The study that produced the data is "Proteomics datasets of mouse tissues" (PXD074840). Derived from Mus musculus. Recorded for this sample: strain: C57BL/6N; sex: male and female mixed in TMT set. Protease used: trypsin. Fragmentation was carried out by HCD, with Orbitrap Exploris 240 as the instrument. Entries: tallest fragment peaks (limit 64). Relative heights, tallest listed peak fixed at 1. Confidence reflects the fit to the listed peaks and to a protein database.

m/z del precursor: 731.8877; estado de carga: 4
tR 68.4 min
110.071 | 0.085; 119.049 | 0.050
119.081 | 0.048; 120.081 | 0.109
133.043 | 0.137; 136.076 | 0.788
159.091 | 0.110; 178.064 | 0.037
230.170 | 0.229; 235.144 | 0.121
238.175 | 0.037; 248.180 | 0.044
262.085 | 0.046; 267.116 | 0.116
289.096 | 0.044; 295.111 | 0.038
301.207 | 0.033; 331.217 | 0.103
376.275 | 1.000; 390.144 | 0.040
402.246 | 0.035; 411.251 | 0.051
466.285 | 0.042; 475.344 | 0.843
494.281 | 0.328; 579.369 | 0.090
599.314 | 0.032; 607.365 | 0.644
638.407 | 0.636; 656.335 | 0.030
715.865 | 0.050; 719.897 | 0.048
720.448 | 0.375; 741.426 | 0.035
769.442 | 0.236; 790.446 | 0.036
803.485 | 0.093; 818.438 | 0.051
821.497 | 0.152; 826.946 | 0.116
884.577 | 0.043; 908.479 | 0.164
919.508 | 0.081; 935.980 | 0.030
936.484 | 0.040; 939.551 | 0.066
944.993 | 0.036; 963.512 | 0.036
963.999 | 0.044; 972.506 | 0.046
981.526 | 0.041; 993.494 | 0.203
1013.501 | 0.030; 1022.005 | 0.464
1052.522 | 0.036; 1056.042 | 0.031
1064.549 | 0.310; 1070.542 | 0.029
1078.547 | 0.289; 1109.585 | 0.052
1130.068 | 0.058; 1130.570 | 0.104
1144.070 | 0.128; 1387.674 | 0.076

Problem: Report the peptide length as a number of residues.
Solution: The peptide has 20 residues.

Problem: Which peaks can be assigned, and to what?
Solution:
  133.043 imm(C(cam))
  136.076 imm(Y)
  230.170 intact tag
  238.175 y2++
  262.085 int. TC(+57.02)
  267.116 int. MY-CO
  289.096 int. C(+57.02)Q
  295.111 int. MY
  331.217 b1
  376.275 y1
  390.144 int. TC(+57.02)Q
  466.285 a2
  475.344 y2
  494.281 b2
  579.369 a3
  607.365 b3
  638.407 y3
  719.897 y10++
  720.448 b4
  769.442 y4
  803.485 b5-H2O
  818.438 y12-NH3++
  821.497 b5
  826.946 y12++
  908.479 y13++
  935.980 b13++
  936.484 b13++ isotope
  939.551 y6
  963.512 b6-H2O
  963.999 y14-NH3++
  972.506 y14++
  981.526 b6
  993.494 b14++
  1013.501 b15-NH3++
  1022.005 b15++
  1052.522 y15++
  1078.547 b16++
  1109.585 b7
  1144.070 b17++
  1387.674 b9

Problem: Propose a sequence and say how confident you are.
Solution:
- (+229.16)-TYIITC(+57.02)QYDVLRDDGLMYVK(+229.16) (confidence 0.99)

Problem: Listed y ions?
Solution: y1, y2, y3, y4, y6, y10, y12, y13, y14 and y15.

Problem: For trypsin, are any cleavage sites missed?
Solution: 1 altogether: after R12.

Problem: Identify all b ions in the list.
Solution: b1, b2, b3, b4, b5, b6, b7, b9, b13, b14, b15, b16 and b17.

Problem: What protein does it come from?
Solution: Arylacetamide deacetylase (Aadac, Q99PG0), residues 334 to 353.